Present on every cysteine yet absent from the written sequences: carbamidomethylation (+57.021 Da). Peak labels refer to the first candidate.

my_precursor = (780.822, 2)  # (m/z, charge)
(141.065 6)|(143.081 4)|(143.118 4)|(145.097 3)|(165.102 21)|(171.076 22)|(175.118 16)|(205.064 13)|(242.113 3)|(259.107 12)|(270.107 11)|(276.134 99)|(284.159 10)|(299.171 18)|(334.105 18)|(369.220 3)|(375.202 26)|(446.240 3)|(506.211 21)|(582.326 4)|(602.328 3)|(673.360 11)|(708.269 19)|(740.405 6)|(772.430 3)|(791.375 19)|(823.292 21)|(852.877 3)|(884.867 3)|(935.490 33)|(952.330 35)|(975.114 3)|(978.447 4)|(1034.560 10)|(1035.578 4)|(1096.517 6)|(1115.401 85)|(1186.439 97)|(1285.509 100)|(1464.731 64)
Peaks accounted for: 175.12 (y1); 506.21 (y4); 708.27 (y6); 823.29 (y7); 952.33 (y8); 1115.40 (y9); 1186.44 (y10); 1285.51 (y11); 276.13 (b2); 375.20 (b3); 446.24 (b4); 259.11 (b2-NH3); 299.17 (int(QVA))
Interpretation: FQVAYEDSDCGNR, probability 99%
Modifications: only the fixed ones
Formula: C64H93N19O25S
Monoisotopic mass: 1559.6311 Da
Intensity explained: 65%
Bond coverage: 8 of 12
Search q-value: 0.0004
Source protein: Atrial natriuretic peptide receptor 3 (NPR3, P17342)
Measured neutral mass: 1559.629 Da
Order not fixed by the main ion series: F1-Q2, S8-D9, C10-N12

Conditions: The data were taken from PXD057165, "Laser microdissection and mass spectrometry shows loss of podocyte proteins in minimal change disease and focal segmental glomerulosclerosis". The origin of the sample is Homo sapiens. FFPE kidney sections on PEN slides, deparaffinized; glomeruli laser-microdissected; proteins extracted by heating at 98°C in Tris/zwittergent, reduced with TCEP, alkylated with iodoacetamide, digested with trypsin/LysC; label-free LC-MS/MS on Q Exactive. Experimental condition: material: kidney glomeruli (laser-microdissected, FFPE biopsy); clinical group: membranous nephropathy. The proteins had been digested by trypsin. Instrument | Q Exactive.